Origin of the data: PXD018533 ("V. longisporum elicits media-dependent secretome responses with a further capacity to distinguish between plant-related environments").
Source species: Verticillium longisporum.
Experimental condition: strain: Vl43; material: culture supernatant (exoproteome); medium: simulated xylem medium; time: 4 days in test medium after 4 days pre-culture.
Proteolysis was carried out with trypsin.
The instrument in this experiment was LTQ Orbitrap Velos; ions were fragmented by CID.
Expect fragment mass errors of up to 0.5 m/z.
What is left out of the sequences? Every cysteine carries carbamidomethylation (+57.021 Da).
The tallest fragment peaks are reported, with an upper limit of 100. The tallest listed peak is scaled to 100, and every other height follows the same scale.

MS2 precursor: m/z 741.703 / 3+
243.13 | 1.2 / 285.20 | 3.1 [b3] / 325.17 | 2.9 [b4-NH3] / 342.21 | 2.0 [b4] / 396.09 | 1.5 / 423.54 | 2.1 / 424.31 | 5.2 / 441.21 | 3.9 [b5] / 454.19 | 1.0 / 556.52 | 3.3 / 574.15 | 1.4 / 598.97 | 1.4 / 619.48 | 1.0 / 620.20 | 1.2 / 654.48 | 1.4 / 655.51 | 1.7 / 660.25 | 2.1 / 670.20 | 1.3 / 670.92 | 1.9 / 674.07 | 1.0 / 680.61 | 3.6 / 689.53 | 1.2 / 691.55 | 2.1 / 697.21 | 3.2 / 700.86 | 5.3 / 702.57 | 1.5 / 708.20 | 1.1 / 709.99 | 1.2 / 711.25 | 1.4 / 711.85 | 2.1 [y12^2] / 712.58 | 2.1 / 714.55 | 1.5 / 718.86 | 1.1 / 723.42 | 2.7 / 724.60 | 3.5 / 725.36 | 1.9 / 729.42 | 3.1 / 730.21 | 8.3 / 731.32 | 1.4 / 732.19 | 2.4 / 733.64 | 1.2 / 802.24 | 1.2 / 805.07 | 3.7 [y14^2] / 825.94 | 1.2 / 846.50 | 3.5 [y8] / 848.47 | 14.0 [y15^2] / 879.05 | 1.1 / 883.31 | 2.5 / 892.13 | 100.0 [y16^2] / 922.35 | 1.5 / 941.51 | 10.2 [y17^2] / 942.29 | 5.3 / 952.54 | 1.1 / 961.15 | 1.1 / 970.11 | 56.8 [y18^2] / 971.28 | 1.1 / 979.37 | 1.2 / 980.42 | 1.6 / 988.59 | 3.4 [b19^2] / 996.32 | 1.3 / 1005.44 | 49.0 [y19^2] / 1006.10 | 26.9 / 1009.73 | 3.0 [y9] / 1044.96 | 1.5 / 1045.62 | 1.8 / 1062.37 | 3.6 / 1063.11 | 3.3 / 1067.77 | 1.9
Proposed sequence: VNAGVSSQ(+0.98)GLYHYPATITDTK, 85% / other, 15%
Mods: deamidation on Q8 | Formula: C98H151N25O34 | Monoisotopic mass: 2222.0855 Da | Backbone bonds with an ion: 10 of 20 | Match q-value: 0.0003 | Observed mass: 2222.087 Da | Residues the ladder does not order: V1-N2, Q8-G9, L10-H12, P14-D19, T20-K21